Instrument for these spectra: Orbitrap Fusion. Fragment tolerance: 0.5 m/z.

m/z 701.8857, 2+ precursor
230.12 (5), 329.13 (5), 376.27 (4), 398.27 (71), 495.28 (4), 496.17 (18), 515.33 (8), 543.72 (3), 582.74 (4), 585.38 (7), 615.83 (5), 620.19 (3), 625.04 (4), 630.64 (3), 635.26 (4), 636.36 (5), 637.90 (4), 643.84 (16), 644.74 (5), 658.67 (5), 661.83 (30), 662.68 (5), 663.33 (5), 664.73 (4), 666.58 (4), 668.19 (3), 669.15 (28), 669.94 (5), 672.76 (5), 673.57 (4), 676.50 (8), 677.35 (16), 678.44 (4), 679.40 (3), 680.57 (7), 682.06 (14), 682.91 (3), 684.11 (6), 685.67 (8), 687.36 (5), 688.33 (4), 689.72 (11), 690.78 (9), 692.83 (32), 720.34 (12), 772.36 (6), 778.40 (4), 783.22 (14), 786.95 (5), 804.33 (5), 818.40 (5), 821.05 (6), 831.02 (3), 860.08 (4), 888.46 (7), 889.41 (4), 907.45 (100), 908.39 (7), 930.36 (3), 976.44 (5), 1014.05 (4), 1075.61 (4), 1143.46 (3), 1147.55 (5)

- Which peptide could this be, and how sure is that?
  {"[TMT6plex]-VS[Phospho]PPQPILSR": "confident"}

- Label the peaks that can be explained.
  585.38 [y5]; 907.45 [y8]; 329.13 [b1]; 496.17 [b2]; 818.40 [b5]; 976.44 [y9-H3PO4]; 398.27 [b2-H3PO4]; 495.28 [b3-H3PO4]; 720.34 [b5-H3PO4]; 692.83 [parent-H2O 2+]; 908.39 [y8 iso1]

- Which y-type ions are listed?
  y5 and y8.

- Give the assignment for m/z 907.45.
  For m/z 907.45, the assignment is y8: the last 8 residues (PPQPILSR), charge 1+.

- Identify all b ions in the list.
  b1, b2 and b5.

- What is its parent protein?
  Carbohydrate-responsive element-binding protein (MLXIPL, Q9NP71), residues 630 to 639.